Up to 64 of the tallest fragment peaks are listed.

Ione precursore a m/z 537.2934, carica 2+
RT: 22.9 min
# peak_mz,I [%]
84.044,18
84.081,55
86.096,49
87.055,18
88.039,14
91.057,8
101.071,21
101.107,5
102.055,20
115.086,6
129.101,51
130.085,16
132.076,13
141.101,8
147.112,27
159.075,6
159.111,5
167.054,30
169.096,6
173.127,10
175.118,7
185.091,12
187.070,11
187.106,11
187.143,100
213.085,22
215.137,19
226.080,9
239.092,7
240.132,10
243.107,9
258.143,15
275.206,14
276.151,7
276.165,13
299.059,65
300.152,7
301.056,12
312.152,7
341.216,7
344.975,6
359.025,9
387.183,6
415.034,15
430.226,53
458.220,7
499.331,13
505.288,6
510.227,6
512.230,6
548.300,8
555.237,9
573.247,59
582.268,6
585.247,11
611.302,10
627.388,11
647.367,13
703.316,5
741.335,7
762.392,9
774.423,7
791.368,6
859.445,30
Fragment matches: 147.112: y1 +K, 275.206: y2 +K, 548.300: y5 +SAD, 647.367: y6 +V, 762.392: y7 +D, 859.445: y8 +P, 430.226: y8++, 215.137: b2 +TI, 129.101: y1-H2O, 130.085: y1-NH3, 187.143: a2, 240.132: int VSA-H2O, 258.143: int VSA, 312.152: int PDV, 585.247: int PDVSAD, 84.081: imm(K-NH3), 86.096: imm(L/I), 88.039: imm(D), 101.107: imm(K)
Proposed peptides: {"TIPDVSADKK": "99%"}
Chemical formula: C46H80N12O17 | Intensity explained: 47% | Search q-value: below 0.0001 | Source protein: Desmoplakin b (LOC115591463, A0A671W225) | Taxon: Sparus aurata | Precursor neutral mass: 1072.572 Da | Order not fixed by the main ion series: T1-I2, S6-D8

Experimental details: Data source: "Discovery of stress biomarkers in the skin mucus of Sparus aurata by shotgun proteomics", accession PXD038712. Sample source (organism): Sparus aurata. Experimental condition: material: skin mucus; treatment: hypoxia. The peptides come from proteins digested with trypsin. Data were collected on Q Exactive.